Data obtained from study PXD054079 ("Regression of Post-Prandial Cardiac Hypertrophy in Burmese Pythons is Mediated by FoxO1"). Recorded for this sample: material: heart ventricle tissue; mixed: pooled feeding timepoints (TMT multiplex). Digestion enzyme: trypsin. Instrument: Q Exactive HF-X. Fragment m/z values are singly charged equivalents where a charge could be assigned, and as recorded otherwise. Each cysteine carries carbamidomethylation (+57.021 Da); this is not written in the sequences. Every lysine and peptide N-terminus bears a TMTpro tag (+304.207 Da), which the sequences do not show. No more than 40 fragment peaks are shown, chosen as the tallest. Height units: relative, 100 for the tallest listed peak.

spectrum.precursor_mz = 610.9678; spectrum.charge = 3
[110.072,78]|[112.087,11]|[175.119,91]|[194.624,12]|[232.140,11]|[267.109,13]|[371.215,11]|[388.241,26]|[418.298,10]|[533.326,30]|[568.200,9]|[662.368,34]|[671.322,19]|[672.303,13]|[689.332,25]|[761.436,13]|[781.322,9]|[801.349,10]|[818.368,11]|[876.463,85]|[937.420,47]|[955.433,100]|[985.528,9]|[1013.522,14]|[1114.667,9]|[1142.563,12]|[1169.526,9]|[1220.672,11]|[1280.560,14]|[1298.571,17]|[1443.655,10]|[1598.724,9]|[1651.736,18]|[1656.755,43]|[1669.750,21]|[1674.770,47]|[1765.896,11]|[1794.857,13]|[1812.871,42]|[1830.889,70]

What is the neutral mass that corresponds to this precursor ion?
Using (m/z − 1.00728) × 3, the mass is 1829.882 Da.

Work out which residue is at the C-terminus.
Residue: arginine (R).

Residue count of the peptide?
A total of 13 residues.

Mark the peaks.
175.119 (y1), 388.241 (y3), 194.624 (y3^2), 689.332 (y6), 818.368 (y7), 955.433 (y8), 1169.526 (y10), 1298.571 (y11), 418.298 (b1), 533.326 (b2), 662.368 (b3), 761.436 (b4), 876.463 (b5), 1013.522 (b6), 1142.563 (b7), 1443.655 (b10), 371.215 (y3-NH3), 671.322 (y6-H2O), 672.303 (y6-NH3), 801.349 (y7-NH3), 937.420 (y8-H2O), 1280.560 (y11-H2O), 985.528 (a6), 1830.889 (precursor), 267.109 (HE internal), 110.072 (Imm-H), 112.087 (Imm-R-NH3)

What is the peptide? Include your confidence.
LDEVDHEGEDGRR (99%)

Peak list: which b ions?
b1, b2, b3, b4, b5, b6, b7 and b10.

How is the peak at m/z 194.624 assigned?
Identity of m/z 194.624: y3^2 - the last 3 residues (GRR), charge 2+.

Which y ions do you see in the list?
y1, y3, y6, y7, y8, y10 and y11.

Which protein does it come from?
Calpain-1 catalytic subunit (CAPN1, A0A9F3QT09), residues 401 to 413.